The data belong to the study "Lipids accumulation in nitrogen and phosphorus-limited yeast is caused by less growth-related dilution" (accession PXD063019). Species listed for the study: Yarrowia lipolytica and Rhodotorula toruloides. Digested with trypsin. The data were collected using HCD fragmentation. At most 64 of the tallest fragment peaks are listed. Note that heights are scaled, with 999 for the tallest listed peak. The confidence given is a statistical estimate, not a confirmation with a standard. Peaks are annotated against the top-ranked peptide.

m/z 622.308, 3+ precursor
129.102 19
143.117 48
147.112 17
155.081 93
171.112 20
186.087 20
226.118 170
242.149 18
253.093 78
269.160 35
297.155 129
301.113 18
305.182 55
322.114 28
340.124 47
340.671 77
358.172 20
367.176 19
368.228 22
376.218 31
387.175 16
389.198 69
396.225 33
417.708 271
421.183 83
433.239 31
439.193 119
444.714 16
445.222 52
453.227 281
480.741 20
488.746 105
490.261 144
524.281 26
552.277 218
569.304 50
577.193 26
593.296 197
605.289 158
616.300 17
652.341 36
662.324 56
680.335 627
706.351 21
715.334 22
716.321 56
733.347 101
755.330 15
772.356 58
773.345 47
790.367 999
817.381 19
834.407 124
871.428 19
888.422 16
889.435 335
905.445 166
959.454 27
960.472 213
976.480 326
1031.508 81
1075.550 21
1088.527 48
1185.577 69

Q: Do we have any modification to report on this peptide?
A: The answer is no.

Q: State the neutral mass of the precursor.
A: 1863.902 Da, the result of (m/z minus 1.00728) times 3.

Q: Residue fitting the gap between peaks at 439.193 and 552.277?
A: A residue mass of 113.084, that of leucine or isoleucine (L/I), matches the observed gap of 113.084.

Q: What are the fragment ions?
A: 129.102 is y1-H2O | 143.117 is internal-AV-CO | 147.112 is y1 | 155.081 is internal-PG | 171.112 is internal-AV | 186.087 is internal-GQ | 226.118 is internal-QP | 242.149 is internal-LQ | 253.093 is b2 | 297.155 is internal-PGAA | 301.113 is internal-GQD | 305.182 is y3 | 322.114 is b3-H2O | 340.124 is b3 | 340.671 is b6 2+ | 358.172 is y8-H2O 2+ | 367.176 is y8 2+ | 376.218 is y4 | 387.175 is y9-NH3 2+ | 389.198 is b7 2+ | 396.225 is internal-LQPG | 417.708 is b8 2+ | 421.183 is b4-H2O | 433.239 is y5 | 439.193 is b4 | 444.714 is b9-NH3 2+ | 445.222 is y10 2+ | 453.227 is b9 2+ | 480.741 is y11 2+ | 488.746 is b10 2+ | 490.261 is y6 | 524.281 is a5 | 552.277 is b5 | 593.296 is y14 2+ | 605.289 is y7 | 616.300 is prec-H2O 3+ | 652.341 is a6 | 662.324 is b6-H2O | 680.335 is b6 | 715.334 is y8-H2O | 716.321 is y8-NH3 | 733.347 is y8 | 772.356 is y9-H2O | 773.345 is y9-NH3 | 790.367 is y9 | 817.381 is b8-NH3 | 834.407 is b8 | 871.428 is y10-H2O | 888.422 is b9-NH3 | 889.435 is y10 | 905.445 is b9 | 959.454 is b10-NH3 | 960.472 is y11 | 976.480 is b10 | 1031.508 is y12 | 1075.550 is b11 | 1088.527 is y13 | 1185.577 is y14

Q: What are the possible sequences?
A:
#1 DHSVLQPGAAVGQDGGAGTK, 99%

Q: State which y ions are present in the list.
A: y1, y3, y4, y5, y6, y7, y8, y9, y10, y11, y12, y13 and y14.

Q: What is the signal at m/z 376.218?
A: The ion at m/z 376.218 is y4, corresponding to the last 4 residues (AGTK), charge 1+.

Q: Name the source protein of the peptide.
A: RHTO0S07e08570g1_1 (RHTO0S_07e08570g, A0A061B0W1, Rhodotorula toruloides), residues 62 to 81 (not unique: other genes encoding it, 1).